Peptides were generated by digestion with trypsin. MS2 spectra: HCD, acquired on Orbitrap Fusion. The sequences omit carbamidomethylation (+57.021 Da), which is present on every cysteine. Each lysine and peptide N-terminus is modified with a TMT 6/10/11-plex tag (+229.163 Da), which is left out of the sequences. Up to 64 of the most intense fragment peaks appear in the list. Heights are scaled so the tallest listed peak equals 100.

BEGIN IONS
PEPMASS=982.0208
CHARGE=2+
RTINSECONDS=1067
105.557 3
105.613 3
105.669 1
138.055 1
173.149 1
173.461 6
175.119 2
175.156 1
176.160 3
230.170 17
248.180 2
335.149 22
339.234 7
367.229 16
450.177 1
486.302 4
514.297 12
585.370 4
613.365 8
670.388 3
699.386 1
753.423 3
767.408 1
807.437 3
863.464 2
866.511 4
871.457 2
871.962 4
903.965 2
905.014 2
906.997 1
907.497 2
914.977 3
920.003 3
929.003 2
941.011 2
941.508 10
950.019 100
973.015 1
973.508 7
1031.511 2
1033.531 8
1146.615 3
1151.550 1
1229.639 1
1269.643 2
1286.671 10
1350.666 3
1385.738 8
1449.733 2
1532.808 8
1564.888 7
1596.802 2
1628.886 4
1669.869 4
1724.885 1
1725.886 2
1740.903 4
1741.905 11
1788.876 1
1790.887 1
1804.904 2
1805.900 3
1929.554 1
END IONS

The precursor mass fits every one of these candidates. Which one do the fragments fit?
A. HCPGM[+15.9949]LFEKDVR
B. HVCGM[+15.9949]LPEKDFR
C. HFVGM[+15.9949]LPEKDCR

Chosen: C (HFVGM[+15.9949]LPEKDCR). b and y ions matched in the spectrum: 3 for A, 3 for B and 14 for C.

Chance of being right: 0.99
Ion assignments: 175.119 [y1], 230.170 [whole tag], 335.149 [y2], 339.234 [a1], 367.229 [b1], 450.177 [y3], 486.302 [a2], 514.297 [b2], 585.370 [a3], 613.365 [b3], 670.388 [b4], 699.386 [int PEKD], 753.423 [b5-CH4SO], 807.437 [y4], 866.511 [b6-CH4SO], 950.019 [prec-CH4SO²⁺], 973.015 [prec-H2O²⁺], 973.508 [prec-NH3²⁺], 1033.531 [y6], 1146.615 [y7], 1286.671 [y9-CH4SO], 1350.666 [y9], 1385.738 [y10-CH4SO], 1449.733 [y10], 1532.808 [y11-CH4SO], 1564.888 [b10-CH4SO], 1596.802 [y11], 1628.886 [b10]